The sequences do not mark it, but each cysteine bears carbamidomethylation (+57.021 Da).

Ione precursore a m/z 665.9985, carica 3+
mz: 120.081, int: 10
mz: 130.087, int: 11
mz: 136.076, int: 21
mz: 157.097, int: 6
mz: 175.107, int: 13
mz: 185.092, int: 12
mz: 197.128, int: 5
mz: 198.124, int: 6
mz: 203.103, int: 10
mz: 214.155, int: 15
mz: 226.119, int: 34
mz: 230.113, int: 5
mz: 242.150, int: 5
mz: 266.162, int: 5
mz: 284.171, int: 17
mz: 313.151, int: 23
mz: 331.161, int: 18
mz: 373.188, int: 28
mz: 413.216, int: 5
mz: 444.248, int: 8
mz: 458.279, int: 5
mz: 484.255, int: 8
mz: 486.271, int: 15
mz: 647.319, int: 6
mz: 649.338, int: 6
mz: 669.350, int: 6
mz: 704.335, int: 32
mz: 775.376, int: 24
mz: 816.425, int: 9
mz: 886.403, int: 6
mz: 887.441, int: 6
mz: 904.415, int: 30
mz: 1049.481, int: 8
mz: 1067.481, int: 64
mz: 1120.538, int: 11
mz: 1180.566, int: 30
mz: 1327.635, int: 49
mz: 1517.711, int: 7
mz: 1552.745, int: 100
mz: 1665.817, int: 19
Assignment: TTQIPQFLYEAGYAEHK
Estimated confidence: high, 99%
PTMs: none
Molecular formula: C92H134N22O28
Calculated monoisotopic mass: 1994.9738 Da
Precursor error: -0.1 ppm
Identified fragments:
mz: 120.081, int: 10 <imm. F>
mz: 130.087, int: 11 <y1-NH3>
mz: 136.076, int: 21 <imm. Y>
mz: 157.097, int: 6 <none>
mz: 175.107, int: 13 <a2>
mz: 185.092, int: 12 <b2-H2O>
mz: 197.128, int: 5 <none>
mz: 198.124, int: 6 <int. PQ-CO>
mz: 203.103, int: 10 <b2>
mz: 214.155, int: 15 <int. QI-CO>
mz: 226.119, int: 34 <int. PQ>
mz: 230.113, int: 5 <int. TQ>
mz: 242.150, int: 5 <int. QI>
mz: 266.162, int: 5 <y2-H2O>
mz: 284.171, int: 17 <y2>
mz: 313.151, int: 23 <b3-H2O>
mz: 331.161, int: 18 <b3>
mz: 373.188, int: 28 <int. PQF>
mz: 413.216, int: 5 <y3>
mz: 444.248, int: 8 <b4>
mz: 458.279, int: 5 <none>
mz: 484.255, int: 8 <y4>
mz: 486.271, int: 15 <int. IPQF>
mz: 647.319, int: 6 <y5>
mz: 649.338, int: 6 <int. PQFLY>
mz: 669.350, int: 6 <b6>
mz: 704.335, int: 32 <y6>
mz: 775.376, int: 24 <y7>
mz: 816.425, int: 9 <b7>
mz: 886.403, int: 6 <y8-H2O>
mz: 887.441, int: 6 <none>
mz: 904.415, int: 30 <y8>
mz: 1049.481, int: 8 <y9-H2O>
mz: 1067.481, int: 64 <y9>
mz: 1120.538, int: 11 <none>
mz: 1180.566, int: 30 <y10>
mz: 1327.635, int: 49 <y11>
mz: 1517.711, int: 7 <none>
mz: 1552.745, int: 100 <y13>
mz: 1665.817, int: 19 <y14>

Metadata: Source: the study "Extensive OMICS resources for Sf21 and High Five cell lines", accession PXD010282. Species in the dataset: Spodoptera frugiperda and Trichoplusia ni. Experimental condition: strain: High Five; material: cells; extract: tryptic peptides, high pH reversed-phase prefractionated; method: MaxQuant Andromeda peak list, HCD FTMS. For digestion, trypsin was used. These are deconvoluted peaks, so an ion of higher charge, the precursor included, can appear at its 1+ m/z.